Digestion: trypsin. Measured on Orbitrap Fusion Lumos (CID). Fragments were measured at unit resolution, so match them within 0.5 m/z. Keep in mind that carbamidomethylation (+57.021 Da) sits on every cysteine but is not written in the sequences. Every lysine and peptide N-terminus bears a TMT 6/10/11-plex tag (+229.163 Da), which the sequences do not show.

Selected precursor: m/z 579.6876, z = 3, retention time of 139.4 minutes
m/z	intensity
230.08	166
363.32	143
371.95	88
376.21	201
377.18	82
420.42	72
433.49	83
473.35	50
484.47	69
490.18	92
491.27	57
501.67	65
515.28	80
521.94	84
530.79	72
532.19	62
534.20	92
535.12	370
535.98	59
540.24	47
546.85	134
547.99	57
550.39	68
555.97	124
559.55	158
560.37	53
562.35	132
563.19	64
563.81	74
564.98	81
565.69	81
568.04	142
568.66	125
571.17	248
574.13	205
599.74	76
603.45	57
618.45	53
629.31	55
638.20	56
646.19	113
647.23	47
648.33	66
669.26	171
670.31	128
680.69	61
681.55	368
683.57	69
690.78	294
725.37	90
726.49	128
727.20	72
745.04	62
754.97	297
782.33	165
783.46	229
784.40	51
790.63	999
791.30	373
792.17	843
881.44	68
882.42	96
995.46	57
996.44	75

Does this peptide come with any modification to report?
None to report.

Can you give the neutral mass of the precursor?
The m/z less the proton mass (1.00728), all multiplied by 3, is 1736.041 Da.

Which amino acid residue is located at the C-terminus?
Lysine, symbol K.

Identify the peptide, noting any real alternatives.
FYELVNPLRK
Chance of being right: 99%

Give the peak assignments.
[(535.12, "y_7++"), (681.55, "b_9++"), (376.21, "y_1"), (669.26, "b_3"), (782.33, "b_4"), (546.85, "b_7++"), (725.37, "y_4-NH3"), (371.95, "y_4++"), (515.28, "y_2-NH3"), (881.44, "b_5"), (532.19, "y_2"), (603.45, "b_8++"), (995.46, "b_6"), (540.24, "b_2")]

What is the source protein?
Progesterone-induced-blocking factor 1 (PIBF1, Q8WXW3), residues 187 to 196.